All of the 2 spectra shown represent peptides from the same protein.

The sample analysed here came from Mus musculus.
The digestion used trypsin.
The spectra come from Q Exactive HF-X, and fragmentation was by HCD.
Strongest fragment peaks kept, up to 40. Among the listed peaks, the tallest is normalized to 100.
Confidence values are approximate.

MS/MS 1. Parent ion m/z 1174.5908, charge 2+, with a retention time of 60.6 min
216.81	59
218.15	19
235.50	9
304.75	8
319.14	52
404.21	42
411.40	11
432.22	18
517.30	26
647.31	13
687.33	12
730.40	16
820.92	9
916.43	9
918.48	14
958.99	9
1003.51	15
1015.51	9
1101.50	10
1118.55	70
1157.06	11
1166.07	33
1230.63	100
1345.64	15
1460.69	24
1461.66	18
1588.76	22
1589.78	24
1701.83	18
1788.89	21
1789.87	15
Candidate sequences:
#1 NGFIQSLKDDPSQSTNVLGEAK - 99%
Peak labels: 218.15 = y2; 404.21 = y4; 517.30 = y5; 730.40 = y7; 918.48 = y9; 1230.63 = y12; 1345.64 = y13; 1460.69 = y14; 1588.76 = y15; 1701.83 = y16; 1788.89 = y17; 958.99 = y18++; 1015.51 = y19++; 319.14 = b3; 432.22 = b4; 647.31 = b6; 1003.51 = b9; 1118.55 = b10; 916.43 = b17++; 1101.50 = b10-NH3; 1166.07 = precursor-NH3++

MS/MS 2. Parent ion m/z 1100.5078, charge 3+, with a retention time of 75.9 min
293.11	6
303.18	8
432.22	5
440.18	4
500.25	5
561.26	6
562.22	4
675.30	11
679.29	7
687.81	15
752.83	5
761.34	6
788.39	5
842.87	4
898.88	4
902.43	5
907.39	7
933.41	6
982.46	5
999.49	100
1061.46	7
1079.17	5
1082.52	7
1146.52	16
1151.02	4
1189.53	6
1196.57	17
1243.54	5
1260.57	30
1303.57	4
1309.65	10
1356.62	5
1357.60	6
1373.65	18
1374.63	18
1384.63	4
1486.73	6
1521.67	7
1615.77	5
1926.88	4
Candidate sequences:
#1 ADNNFNKEQQNAFYEILNM[+15.9949]PNLNEEQR - 99%
Peak labels: 303.18 = y2; 432.22 = y3; 561.26 = y4; 675.30 = y5; 788.39 = y6; 902.43 = y7; 999.49 = y8; 500.25 = y8++; 1146.52 = y9; 1260.57 = y10; 1373.65 = y11; 1486.73 = y12; 1615.77 = y13; 562.22 = b5; 933.41 = b8; 1061.46 = b9; 1189.53 = b10; 1303.57 = b11; 687.81 = b12++; 1521.67 = b13; 761.34 = b13++; 842.87 = b14++; 907.39 = b15++; 1926.88 = b16; 1151.02 = b19++; 982.46 = y8-NH3; 1082.52 = y9-CH4SO; 1196.57 = y10-CH4SO; 1243.54 = y10-NH3; 1309.65 = y11-CH4SO; 679.29 = b12-NH3++; 752.83 = b13-NH3++; 898.88 = b15-NH3++; 1079.17 = precursor-CH4SO+++; 293.11 = internal YE; 440.18 = internal FYE

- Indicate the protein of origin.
  Immunoglobulin G-binding protein A (spa, P38507, Staphylococcus aureus).

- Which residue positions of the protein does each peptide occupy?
  NGFIQSLKDDPSQSTNVLGEAK (123-144), ADNNFNKEQQNAFYEILNMPNLNEEQR (154-180).

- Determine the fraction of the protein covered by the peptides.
  Coverage: 49 of 508 residues, 10%.